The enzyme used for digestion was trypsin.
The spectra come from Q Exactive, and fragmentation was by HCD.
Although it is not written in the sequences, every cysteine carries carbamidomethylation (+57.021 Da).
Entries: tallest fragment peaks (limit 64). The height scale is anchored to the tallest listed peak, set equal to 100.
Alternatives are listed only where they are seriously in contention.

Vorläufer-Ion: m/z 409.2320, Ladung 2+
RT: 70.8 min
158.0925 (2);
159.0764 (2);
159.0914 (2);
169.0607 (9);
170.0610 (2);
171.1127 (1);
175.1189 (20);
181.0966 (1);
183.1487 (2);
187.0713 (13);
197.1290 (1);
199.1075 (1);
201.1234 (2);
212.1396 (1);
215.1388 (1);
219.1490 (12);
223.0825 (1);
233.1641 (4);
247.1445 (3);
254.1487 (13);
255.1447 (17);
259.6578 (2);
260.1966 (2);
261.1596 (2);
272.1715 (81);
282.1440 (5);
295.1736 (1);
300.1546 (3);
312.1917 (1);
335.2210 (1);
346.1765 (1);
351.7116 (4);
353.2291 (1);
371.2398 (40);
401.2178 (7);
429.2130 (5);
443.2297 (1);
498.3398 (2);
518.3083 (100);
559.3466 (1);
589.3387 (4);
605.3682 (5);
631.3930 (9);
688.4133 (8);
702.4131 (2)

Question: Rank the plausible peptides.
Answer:
1. EGIFVPR - 99%

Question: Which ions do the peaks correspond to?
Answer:
158.0925	y(1)-NH3
159.0764	a(2)
169.0607	b(2)-H2O
171.1127	int. GI
175.1189	y(1)
187.0713	b(2)
197.1290	int. VP
219.1490	int. FV-CO
233.1641	int. IF-CO
247.1445	int. FV
255.1447	y(2)-NH3
259.6578	y(4)++
261.1596	int. IF
272.1715	y(2)
282.1440	b(3)-H2O
300.1546	b(3)
353.2291	y(3)-H2O
371.2398	y(3)
429.2130	b(4)-H2O
518.3083	y(4)
631.3930	y(5)
688.4133	y(6)

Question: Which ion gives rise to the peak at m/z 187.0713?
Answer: What appears at m/z 187.0713 is b(2), namely the first 2 residues (EG), charge 1+.